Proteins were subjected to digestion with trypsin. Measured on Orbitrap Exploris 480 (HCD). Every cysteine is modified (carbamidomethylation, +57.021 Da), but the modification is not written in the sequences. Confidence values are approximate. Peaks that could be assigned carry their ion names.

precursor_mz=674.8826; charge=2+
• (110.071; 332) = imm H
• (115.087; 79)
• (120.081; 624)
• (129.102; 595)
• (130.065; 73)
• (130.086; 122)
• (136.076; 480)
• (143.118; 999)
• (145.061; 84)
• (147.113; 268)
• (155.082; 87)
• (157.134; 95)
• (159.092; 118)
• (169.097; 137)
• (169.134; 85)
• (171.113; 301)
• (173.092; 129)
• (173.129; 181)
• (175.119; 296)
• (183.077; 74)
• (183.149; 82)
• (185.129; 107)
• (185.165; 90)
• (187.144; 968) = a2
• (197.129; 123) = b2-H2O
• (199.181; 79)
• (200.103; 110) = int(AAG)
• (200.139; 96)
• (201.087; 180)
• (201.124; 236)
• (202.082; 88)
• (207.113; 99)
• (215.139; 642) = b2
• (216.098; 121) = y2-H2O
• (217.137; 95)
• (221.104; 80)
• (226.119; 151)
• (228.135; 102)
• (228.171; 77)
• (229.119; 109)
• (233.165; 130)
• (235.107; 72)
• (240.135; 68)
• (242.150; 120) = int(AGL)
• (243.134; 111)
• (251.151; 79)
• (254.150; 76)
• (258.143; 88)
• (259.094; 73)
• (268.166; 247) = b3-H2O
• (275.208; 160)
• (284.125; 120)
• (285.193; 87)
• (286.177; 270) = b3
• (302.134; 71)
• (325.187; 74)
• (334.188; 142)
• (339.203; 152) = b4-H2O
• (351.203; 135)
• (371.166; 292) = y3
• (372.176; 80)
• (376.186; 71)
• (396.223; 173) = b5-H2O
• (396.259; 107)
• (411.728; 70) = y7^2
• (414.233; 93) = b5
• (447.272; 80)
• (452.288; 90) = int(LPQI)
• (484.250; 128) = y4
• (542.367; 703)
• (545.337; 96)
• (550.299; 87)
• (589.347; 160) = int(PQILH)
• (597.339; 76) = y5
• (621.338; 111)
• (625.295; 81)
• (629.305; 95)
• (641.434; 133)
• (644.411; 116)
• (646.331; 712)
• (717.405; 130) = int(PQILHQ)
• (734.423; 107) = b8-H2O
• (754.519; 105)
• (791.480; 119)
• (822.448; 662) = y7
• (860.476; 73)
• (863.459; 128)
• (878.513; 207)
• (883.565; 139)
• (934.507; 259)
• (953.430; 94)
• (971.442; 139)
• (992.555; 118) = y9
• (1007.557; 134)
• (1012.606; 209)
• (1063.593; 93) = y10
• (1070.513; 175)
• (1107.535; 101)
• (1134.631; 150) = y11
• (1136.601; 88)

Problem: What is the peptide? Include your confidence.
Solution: TLAAGLPQILHQS (firm)

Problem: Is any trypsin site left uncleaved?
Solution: Zero.

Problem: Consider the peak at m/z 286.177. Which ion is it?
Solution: Identity of m/z 286.177: b3 - the first 3 residues (TLA), charge 1+.

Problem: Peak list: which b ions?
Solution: b2, b3 and b5.

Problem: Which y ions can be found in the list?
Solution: y3, y4, y5, y7, y9, y10 and y11.